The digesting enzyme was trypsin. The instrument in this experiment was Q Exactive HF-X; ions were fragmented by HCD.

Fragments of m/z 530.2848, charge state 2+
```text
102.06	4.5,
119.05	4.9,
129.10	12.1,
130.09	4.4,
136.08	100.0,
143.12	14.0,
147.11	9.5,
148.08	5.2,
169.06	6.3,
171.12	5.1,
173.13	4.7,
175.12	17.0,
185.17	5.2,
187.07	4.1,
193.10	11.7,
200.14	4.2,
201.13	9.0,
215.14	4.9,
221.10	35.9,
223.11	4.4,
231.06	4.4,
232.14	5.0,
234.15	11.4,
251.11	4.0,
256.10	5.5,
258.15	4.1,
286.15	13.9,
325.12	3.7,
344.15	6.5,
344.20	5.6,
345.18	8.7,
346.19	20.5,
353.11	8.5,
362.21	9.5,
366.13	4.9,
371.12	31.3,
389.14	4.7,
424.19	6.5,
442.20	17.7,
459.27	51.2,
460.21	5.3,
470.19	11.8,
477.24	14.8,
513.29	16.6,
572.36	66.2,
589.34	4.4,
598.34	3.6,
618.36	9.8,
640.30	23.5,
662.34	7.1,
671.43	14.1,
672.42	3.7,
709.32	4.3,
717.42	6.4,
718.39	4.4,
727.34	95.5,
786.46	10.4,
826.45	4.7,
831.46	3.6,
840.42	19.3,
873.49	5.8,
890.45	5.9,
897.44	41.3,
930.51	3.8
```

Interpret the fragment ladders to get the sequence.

Neutral mass 1058.555 Da (precursor m/z 530.2848, 2+).

The y-ion series, read from the C-terminus, with a start of 19.018 (water plus a proton):
y1 175.12: +156.10 = R
y2 232.14: +57.02 = G
y3 346.19: +114.05 = N
y4 459.27: +113.08 = L/I
y5 572.36: +113.09 = L/I
y6 671.43: +99.07 = V
y7 786.46: +115.03 = D
y8 873.49: +87.03 = S
y9 930.51: +57.02 = G
From: last y ion; to: whole peptide (MH+); difference: 129.05 = E

b ladder from the N-terminus, baseline proton = 1.007:
b 187.07: +186.06 = a gap that may be W, or A + D, or E + G (this step gives no order)
b 389.14: +202.07 = a gap that may be A + M, or D + S (this step gives no order)

Peptide: EGSDVIINGR | calculated mass: 1058.536 Da. These steps cannot tell L from I.

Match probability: 99%
Peak assignments: a(1) (102.06); b(2)-H2O (169.06); y(1) (175.12); b(2) (187.07); y(2) (232.14); b(3)-H2O (256.10); y(3) (346.19); b(4)-H2O (371.12); b(4) (389.14); y(4) (459.27); b(5)-H2O (470.19); y(5) (572.36); y(6) (671.43); y(7) (786.46); y(8) (873.49); y(9) (930.51)